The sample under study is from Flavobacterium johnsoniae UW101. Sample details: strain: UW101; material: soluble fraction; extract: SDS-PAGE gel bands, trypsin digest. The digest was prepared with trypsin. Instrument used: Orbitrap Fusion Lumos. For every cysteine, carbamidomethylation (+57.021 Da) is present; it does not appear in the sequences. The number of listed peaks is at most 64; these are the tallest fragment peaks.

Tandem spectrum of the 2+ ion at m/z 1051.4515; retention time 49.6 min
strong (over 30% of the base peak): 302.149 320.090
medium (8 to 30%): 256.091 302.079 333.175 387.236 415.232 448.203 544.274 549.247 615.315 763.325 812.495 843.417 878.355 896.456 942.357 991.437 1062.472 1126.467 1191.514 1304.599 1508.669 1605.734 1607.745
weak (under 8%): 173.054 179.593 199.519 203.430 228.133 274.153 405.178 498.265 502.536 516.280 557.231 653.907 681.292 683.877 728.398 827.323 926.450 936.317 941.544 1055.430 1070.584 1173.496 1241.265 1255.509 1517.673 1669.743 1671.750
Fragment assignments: 333.175 is y3 +GEK | 448.203 is y4 +D | 549.247 is y5 +T | 827.323 is y7 +M[+15.9949]M | 942.357 is y8 +D | 1055.430 is y9 +L | 1126.467 is y10 +A | 1255.509 is y11 +E | 1669.743 is y15 | 173.054 is b2 +DG | 320.090 is b3 +M[+15.9949] | 763.325 is y7-CH4SO | 878.355 is y8-CH4SO | 991.437 is y9-CH4SO | 1062.472 is y10-CH4SO | 1191.514 is y11-CH4SO | 1304.599 is y12-CH4SO | 1605.734 is y15-CH4SO | 256.091 is b3-CH4SO | 302.079 is b3-H2O | 302.149 is int(PGF) | 415.232 is int(IPGF) | 544.274 is int(PGFIE)
Candidates:
* DGM[+15.9949]IPGFIEALDM[+15.9949]MTDGEK, probability 50%
* DGM[+15.9949]IPGFIEALDMM[+15.9949]TDGEK, probability 50%
Too few site-determining ions to place the modification firmly.
Observed mass: 2100.888 Da